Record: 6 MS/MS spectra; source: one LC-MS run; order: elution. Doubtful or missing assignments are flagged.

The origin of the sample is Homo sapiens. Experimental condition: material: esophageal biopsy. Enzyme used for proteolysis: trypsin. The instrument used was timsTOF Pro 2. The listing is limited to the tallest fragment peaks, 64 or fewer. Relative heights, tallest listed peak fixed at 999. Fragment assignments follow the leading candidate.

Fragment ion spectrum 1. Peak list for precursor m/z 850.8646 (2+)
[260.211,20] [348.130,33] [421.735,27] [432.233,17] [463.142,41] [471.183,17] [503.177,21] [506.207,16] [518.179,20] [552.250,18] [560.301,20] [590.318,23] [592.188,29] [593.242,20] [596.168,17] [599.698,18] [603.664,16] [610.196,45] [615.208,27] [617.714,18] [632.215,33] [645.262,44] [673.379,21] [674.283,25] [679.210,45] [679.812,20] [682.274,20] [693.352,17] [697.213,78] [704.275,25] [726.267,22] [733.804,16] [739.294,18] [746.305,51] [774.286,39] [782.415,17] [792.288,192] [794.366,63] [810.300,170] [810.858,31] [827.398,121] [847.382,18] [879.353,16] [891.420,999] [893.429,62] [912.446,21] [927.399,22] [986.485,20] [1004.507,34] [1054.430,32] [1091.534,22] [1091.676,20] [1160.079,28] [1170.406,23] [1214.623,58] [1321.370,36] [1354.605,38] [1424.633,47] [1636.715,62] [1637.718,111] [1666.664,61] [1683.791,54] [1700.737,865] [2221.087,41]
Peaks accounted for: y5 (560.30), b6 (697.21), b7-18 (792.29), y7 (794.37), b7 (810.30), y8 (891.42), y9-18 (986.49), y9 (1004.51), y10 (1091.53)
Leading candidate: MEADM[+31.9898]SIPSM[+15.9949]QGDLK
Confidence: less likely, 30%
Runners-up: M[+31.9898]EADMSIPSM[+15.9949]QGDLK, less likely, 10%
Positional isomers that this scan does not fully resolve.

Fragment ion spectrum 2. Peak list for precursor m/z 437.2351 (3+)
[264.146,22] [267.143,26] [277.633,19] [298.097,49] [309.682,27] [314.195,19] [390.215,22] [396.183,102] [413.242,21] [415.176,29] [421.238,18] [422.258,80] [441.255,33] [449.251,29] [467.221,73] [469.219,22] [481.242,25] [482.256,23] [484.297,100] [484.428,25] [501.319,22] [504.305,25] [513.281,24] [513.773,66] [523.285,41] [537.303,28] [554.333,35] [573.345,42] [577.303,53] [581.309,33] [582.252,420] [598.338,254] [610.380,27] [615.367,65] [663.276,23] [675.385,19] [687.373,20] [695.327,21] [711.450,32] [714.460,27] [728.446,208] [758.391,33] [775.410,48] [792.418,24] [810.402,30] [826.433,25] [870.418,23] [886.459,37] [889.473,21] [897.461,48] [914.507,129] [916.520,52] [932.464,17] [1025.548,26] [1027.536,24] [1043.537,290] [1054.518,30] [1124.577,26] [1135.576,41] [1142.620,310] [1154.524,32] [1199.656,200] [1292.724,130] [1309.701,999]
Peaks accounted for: no ion series assigned
Leading candidate: no peptide assigned

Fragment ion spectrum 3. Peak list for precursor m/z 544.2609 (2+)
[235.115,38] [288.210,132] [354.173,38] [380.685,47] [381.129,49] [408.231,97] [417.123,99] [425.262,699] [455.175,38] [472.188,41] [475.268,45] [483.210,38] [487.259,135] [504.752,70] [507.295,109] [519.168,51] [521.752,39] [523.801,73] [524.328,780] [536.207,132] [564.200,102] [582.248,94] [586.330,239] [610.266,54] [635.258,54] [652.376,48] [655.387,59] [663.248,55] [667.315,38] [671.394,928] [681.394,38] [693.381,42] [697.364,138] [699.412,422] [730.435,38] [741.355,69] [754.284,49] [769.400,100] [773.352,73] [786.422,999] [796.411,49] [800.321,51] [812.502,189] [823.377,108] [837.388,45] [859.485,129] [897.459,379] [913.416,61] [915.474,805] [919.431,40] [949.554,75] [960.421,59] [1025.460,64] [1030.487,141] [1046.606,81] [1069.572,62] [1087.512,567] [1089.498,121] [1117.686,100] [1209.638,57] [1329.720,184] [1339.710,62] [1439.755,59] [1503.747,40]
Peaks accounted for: y3-17 (408.23), b4 (417.12), y3 (425.26), y4-17 (507.30), y4 (524.33), b5 (564.20), y5 (671.39), y6-17 (769.40), y6 (786.42), b7 (800.32), y7-18 (897.46), b8 (913.42), y7 (915.47), y8 (1030.49), parent (1087.51)
Leading candidate: GDEDFVHLR
Confidence: almost certain, 99%
Elemental formula: C47H70N14O16
Share of listed intensity explained: 60%
Species: Homo sapiens
Order not shown by the fragments: none

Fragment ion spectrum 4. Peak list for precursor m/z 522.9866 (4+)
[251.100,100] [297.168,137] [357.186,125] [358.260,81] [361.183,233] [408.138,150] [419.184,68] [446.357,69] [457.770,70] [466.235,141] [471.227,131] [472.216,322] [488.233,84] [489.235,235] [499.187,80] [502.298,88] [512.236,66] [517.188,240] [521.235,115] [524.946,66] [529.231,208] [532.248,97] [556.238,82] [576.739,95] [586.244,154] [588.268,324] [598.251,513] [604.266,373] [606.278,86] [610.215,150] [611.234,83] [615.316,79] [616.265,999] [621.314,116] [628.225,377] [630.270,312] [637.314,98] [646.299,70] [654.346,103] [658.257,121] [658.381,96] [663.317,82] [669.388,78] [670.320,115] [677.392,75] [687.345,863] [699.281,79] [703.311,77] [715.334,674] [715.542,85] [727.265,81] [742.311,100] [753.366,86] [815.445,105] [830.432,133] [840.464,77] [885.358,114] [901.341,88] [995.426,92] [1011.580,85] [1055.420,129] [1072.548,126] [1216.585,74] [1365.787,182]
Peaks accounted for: b3 (357.19), y3 (361.18), y4-18 (471.23), b4 (472.22), y4 (489.24), b5 (529.23), a6 (588.27), b6-18 (598.25), y5 (604.27), b6 (616.27), b7 (715.33), y7 (830.43)
Leading candidate: RAEDGSVIDYELIDQDAR plus an aluminium ion in place of three protons (+23.958 Da), site not determined
Confidence: highly likely, 90%
Species: Homo sapiens

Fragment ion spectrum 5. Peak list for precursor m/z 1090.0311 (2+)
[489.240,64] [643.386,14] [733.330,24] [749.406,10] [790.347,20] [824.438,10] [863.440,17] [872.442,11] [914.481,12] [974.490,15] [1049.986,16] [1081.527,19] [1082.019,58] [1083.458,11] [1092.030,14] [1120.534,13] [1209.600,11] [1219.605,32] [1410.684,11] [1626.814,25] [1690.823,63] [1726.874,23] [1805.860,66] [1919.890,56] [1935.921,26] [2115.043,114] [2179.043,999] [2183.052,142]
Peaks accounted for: y6 (643.39), b6 (733.33), b7 (790.35), y8 (872.44), parent-17(2+) (1081.53), y10 (1120.53), y11 (1219.61), parent (2179.04)
Leading candidate: MLLDPM[+31.9898]GGIVM[+15.9949]TNDGNAILR
Confidence: less likely, 20%
Runners-up: M[+31.9898]LLDPMGGIVM[+15.9949]TNDGNAILR, less likely, 15%
Positional isomers that this scan does not fully resolve.

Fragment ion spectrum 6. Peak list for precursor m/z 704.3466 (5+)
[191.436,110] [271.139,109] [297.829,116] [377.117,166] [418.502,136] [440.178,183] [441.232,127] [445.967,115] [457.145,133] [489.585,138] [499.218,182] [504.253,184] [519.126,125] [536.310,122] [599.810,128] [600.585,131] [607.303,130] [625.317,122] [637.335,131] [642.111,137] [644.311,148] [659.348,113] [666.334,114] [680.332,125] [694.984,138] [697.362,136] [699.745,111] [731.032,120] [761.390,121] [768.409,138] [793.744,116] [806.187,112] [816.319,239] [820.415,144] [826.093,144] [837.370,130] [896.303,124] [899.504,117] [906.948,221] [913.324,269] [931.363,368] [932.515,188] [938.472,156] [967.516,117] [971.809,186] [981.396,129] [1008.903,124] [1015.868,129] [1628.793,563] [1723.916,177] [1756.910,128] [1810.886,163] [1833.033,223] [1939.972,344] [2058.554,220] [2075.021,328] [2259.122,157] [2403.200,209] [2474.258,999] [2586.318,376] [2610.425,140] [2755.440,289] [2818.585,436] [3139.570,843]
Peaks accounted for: no ion series assigned
Leading candidate: unidentified